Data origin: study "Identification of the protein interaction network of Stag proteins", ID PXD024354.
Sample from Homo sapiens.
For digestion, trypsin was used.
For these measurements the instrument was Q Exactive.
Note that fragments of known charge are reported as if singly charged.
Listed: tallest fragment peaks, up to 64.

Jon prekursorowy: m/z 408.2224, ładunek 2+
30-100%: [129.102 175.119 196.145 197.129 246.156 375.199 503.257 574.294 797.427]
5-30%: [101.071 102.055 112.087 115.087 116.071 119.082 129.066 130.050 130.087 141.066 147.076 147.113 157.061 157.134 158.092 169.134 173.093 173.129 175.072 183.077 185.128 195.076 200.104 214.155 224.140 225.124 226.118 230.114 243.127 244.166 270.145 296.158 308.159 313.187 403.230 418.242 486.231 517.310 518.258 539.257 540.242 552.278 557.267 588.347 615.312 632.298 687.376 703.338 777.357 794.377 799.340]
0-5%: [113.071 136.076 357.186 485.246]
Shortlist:
* QLAQEAR [0.75]
* QLAQAER [0.20]
The evidence is split between these peptides.
Peak labels for the first candidate: a1 101.071 | imm. E 102.055 | imm. R-NH3 112.087 | int LA-CO 157.134 | y1-NH3 158.092 | y1 175.119 | int LA 185.128 | int AQ 200.104 | a2 214.155 | b2-H2O 224.140 | b2-NH3 225.124 | y4-H2O^2 243.127 | y2 246.156 | b3-NH3 296.158 | b3 313.187 | y3-H2O 357.186 | y3 375.199 | y4-H2O 485.246 | y4-NH3 486.231 | y4 503.257 | b5-H2O 552.278 | y5-NH3 557.267 | y5 574.294 | y6 687.376